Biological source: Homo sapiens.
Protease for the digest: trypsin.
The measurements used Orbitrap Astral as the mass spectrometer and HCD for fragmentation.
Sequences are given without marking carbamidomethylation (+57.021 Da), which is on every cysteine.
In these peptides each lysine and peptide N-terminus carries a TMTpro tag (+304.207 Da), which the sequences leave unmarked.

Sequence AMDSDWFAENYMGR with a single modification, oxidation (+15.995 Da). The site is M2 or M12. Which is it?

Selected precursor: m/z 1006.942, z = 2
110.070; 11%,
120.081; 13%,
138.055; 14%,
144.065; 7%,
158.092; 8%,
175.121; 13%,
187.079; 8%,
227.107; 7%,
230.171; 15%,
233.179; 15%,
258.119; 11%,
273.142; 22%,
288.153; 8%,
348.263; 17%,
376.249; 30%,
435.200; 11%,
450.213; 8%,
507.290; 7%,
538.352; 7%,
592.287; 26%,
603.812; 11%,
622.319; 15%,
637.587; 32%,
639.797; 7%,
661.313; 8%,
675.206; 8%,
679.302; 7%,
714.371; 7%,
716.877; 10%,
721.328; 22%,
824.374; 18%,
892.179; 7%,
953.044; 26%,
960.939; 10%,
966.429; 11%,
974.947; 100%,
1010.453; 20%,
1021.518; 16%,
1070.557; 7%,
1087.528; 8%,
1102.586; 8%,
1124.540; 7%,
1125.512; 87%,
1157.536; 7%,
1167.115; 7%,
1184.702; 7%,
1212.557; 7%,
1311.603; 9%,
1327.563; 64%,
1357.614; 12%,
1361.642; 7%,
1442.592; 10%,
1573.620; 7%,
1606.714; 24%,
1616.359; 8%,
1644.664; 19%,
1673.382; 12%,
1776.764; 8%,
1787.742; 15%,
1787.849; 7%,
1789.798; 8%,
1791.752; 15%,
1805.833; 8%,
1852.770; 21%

It is M12, and not M2, that fits b3 at 622.319, b5 at 824.374 and b6 at 1010.453. The site is M12, that is, AMDSDWFAENYM[Oxidation]GR.

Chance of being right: 0.99
Ion assignments:
120.081: F immonium
158.092: y1-NH3
175.121: y1
348.263: a1
376.249: b1
507.290: b2
622.319: b3
721.328: y6-CH4SO
824.374: b5
974.947: prec-CH4SO++
1010.453: b6
1125.512: y9-CH4SO
1157.536: b7
1327.563: y11-CH4SO
1357.614: b9
1442.592: y12-CH4SO